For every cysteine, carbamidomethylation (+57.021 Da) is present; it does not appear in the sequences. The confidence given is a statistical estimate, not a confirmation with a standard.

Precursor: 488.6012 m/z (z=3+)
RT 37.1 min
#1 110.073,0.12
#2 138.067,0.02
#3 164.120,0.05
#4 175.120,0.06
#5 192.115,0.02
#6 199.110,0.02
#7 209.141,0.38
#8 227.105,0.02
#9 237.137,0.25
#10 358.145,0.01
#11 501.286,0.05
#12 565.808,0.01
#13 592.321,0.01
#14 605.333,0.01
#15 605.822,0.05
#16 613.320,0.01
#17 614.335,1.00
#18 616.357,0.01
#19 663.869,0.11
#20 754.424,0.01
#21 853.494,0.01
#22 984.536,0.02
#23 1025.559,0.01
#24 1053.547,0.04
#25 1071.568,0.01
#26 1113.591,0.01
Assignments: {"110.073": "H immonium", "175.120": "y1", "199.110": "int. PT", "209.141": "a2", "227.105": "int. PE", "237.137": "b2", "358.145": "int. PEM", "501.286": "y8++", "565.808": "y9++", "605.333": "y10-H2O++", "605.822": "y10-NH3++", "613.320": "int. PEMVR", "614.335": "y10++", "663.869": "y11++", "754.424": "y6-NH3", "853.494": "y7-NH3", "984.536": "y8-NH3", "1113.591": "y9-NH3"}
Call: HVPEMVRPTLER
Chance of being right: 0.90
Could also be: none found
Mods: none; Formula: C63H106N20O18S; Theoretical neutral mass: 1462.7715 Da; Precursor mass error: +7.0 ppm; Share of listed intensity explained: 92%; Bonds covered: 5 of 11; Protein: Aldo-keto reductase family 1 member D1 (AKR1D1, P51857); Protein positions: 93-104; Taxon: Homo sapiens; Precursor neutral mass: 1462.782 Da; Stretches of unproven order: M5-E11

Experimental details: The sample was taken from Homo sapiens. For these spectra the fragmentation method was HCD.